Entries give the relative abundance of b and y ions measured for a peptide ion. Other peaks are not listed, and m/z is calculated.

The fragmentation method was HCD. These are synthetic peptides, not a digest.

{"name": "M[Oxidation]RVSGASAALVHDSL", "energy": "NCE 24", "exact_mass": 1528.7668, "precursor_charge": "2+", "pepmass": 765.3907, "peak_list": [[471.220, 0.667, "y4"], [570.288, 0.167, "y5"], [598.814, 0.500, "b12^2"], [656.327, 1.000, "b13^2"], [699.843, 0.333, "b14^2"], [960.493, 0.167, "b10"], [1059.562, 0.667, "b11"]]}

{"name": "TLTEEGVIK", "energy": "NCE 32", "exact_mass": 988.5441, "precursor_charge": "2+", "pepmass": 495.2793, "peak_list": [[147.113, 0.090, "y1"], [215.139, 0.260, "b2"], [260.197, 0.120, "y2"], [316.187, 0.020, "b3"], [359.265, 0.020, "y3"], [388.213, 0.010, "y7^2"], [416.287, 0.120, "y4"], [545.329, 0.160, "y5"], [674.372, 0.160, "y6"], [775.420, 1.000, "y7"], [888.504, 0.050, "y8"]]}

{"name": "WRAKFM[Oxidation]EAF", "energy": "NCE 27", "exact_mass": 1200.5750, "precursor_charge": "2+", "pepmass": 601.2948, "peak_list": [[166.086, 0.133, "y1"], [343.188, 0.067, "b2"], [483.237, 0.267, "b7^2"], [518.755, 1.000, "b8^2"], [542.320, 0.133, "b4"], [689.388, 0.133, "b5"], [836.424, 0.067, "b6"]]}

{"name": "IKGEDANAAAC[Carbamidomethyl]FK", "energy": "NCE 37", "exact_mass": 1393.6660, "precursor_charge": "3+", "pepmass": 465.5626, "peak_list": [[147.113, 0.230, "y1"], [242.186, 0.090, "b2"], [263.128, 0.010, "y4^2"], [272.142, 0.020, "b5^2"], [294.181, 0.680, "y2"], [298.647, 0.020, "y5^2"], [307.661, 0.010, "b6^2"], [364.682, 0.020, "b7^2"], [428.250, 0.070, "b4"], [454.212, 0.520, "y3"], [484.219, 0.010, "y9^2"], [525.249, 1.000, "y4"], [543.277, 0.170, "b5"], [596.286, 0.520, "y5"], [614.314, 0.130, "b6"], [641.298, 0.090, "y12^2"], [667.323, 0.220, "y6"], [728.357, 0.180, "b7"], [781.366, 0.040, "y7"], [799.394, 0.040, "b8"], [967.430, 0.010, "y9"]]}

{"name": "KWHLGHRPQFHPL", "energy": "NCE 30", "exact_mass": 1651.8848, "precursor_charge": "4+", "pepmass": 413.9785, "peak_list": [[132.102, 0.110, "y1"], [226.624, 0.030, "b3^2"], [229.155, 1.000, "y2"], [257.145, 0.030, "y4^2"], [311.677, 0.020, "b5^2"], [315.182, 0.030, "b2"], [344.523, 0.030, "y8^3"], [363.530, 0.020, "y9^3"], [366.214, 0.020, "y3"], [380.877, 0.010, "b9^3"], [401.224, 0.090, "y10^3"], [429.900, 0.020, "b10^3"], [446.911, 0.090, "y11^3"], [452.240, 0.140, "b3"], [458.257, 0.010, "b7^2"], [475.586, 0.060, "b11^3"], [508.937, 0.230, "y12^3"], [516.280, 0.090, "y8^2"], [544.791, 0.320, "y9^2"], [565.325, 0.010, "b4"], [570.812, 0.080, "b9^2"], [601.333, 0.160, "y10^2"], [622.346, 0.140, "b5"], [644.346, 0.190, "b10^2"], [669.863, 0.020, "y11^2"], [712.876, 0.020, "b11^2"], [738.393, 0.010, "y6"]]}

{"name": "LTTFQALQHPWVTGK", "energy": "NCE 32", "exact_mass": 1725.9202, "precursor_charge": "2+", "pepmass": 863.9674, "peak_list": [[147.113, 0.120, "y1"], [204.134, 0.300, "y2"], [215.139, 0.140, "b2"], [305.182, 0.660, "y3"], [316.187, 0.050, "b3"], [404.250, 0.210, "y4"], [463.255, 0.040, "b4"], [533.296, 0.030, "y9^2"], [568.814, 0.030, "y10^2"], [569.306, 0.010, "b10^2"], [590.330, 0.150, "y5"], [591.314, 0.070, "b5"], [632.844, 0.060, "y11^2"], [662.351, 0.130, "b6"], [687.382, 1.000, "y6"], [706.378, 0.150, "y12^2"], [756.902, 0.150, "y13^2"], [762.404, 0.010, "b13^2"], [775.435, 0.050, "b7"], [807.425, 0.120, "y14^2"], [824.441, 0.300, "y7"], [903.493, 0.040, "b8"], [952.500, 0.150, "y8"], [1040.552, 0.160, "b9"], [1065.584, 0.290, "y9"], [1136.621, 0.450, "y10"], [1137.605, 0.200, "b10"], [1264.680, 0.180, "y11"], [1323.684, 0.060, "b11"], [1411.748, 0.120, "y12"], [1422.753, 0.080, "b12"], [1512.796, 0.060, "y13"], [1523.801, 0.020, "b13"]]}

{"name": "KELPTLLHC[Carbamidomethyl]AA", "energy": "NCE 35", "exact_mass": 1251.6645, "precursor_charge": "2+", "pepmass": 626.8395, "peak_list": [[161.092, 0.044, "y2"], [258.145, 0.338, "b2"], [321.123, 0.456, "y3"], [371.229, 0.720, "b3"], [441.729, 0.118, "y8^2"], [458.182, 1.000, "y4"], [466.782, 0.162, "b8^2"], [546.797, 0.088, "b9^2"], [569.329, 0.029, "b5"], [571.266, 0.191, "y5"], [582.316, 0.015, "b10^2"], [682.413, 0.118, "b6"], [684.350, 0.088, "y6"], [785.397, 0.088, "y7"], [795.497, 0.235, "b7"], [882.450, 0.471, "y8"], [932.556, 0.132, "b8"], [995.534, 0.118, "y9"], [1124.577, 0.044, "y10"]]}

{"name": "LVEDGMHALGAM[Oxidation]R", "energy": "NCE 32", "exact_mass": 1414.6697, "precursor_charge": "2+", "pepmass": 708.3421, "peak_list": [[175.119, 0.414, "y1"], [213.160, 1.000, "b2"], [322.154, 0.069, "y2"], [342.202, 0.103, "b3"], [386.200, 1.000, "y7^2"], [450.213, 0.689, "y4"], [451.720, 0.069, "y8^2"], [457.229, 0.138, "b4"], [480.231, 0.586, "y9^2"], [514.251, 0.138, "b5"], [537.745, 0.448, "y10^2"], [563.297, 0.689, "y5"], [602.266, 0.965, "y11^2"], [634.334, 1.000, "y6"], [645.291, 0.103, "b6"], [651.800, 0.517, "y12^2"], [771.393, 0.828, "y7"], [782.350, 0.379, "b7"], [853.387, 0.414, "b8"], [902.434, 0.172, "y8"], [959.455, 0.345, "y9"], [966.471, 0.207, "b9"], [1023.493, 0.069, "b10"], [1074.482, 0.310, "y10"], [1094.530, 0.069, "b11"], [1203.525, 0.552, "y11"]]}